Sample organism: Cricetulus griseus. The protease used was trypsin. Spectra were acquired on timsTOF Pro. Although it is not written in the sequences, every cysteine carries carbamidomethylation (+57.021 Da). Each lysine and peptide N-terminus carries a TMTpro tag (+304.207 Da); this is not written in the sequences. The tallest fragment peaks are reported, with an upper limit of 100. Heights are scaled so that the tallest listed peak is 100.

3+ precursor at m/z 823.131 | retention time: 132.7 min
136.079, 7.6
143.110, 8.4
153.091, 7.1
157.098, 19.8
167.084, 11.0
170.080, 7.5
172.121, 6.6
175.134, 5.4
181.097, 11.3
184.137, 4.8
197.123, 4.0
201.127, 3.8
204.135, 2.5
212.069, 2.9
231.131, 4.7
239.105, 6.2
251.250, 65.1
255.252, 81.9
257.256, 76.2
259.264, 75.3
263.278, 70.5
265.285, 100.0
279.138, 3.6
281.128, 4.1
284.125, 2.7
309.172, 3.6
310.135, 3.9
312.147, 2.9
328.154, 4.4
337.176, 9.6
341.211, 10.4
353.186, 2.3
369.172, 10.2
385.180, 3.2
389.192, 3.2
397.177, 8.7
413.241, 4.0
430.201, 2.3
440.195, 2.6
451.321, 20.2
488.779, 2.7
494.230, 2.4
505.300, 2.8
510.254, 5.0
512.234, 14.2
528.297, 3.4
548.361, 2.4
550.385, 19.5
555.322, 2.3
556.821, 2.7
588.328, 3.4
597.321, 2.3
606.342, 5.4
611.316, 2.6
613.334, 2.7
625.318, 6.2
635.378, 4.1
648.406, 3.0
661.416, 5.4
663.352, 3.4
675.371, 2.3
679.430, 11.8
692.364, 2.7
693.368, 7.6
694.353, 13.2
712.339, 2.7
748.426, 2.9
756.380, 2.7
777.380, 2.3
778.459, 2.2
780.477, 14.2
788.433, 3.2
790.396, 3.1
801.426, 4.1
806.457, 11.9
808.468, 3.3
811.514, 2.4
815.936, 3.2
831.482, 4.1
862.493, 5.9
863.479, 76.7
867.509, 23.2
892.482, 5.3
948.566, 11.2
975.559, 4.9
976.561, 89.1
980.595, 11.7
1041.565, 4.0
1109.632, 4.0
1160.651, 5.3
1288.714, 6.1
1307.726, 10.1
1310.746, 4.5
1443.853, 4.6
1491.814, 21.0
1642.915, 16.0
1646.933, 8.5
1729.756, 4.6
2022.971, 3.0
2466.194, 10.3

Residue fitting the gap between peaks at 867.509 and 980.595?
They sit 113.086 apart, and that matches leucine or isoleucine (L/I) (residue mass 113.084).

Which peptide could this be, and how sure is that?
1) AETSLGIPSPTEISTEVK: near certain

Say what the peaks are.
y1: 451.321
b2: 505.300
internal PSPTE: 512.234
y2: 550.385
y7++: 555.322
b3-H2O: 588.328
b3: 606.342
internal PSPTEI: 625.318
y3-H2O: 661.416
b4-H2O: 675.371
y3: 679.430
b4: 693.368
a5: 778.459
y4: 780.477
b5-H2O: 788.433
b5: 806.457
b6: 863.479
y5: 867.509
a7: 948.566
b7: 976.561
y6: 980.595
y7: 1109.632
b9: 1160.651
y9: 1307.726
y11: 1491.814

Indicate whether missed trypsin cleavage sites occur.
There are none.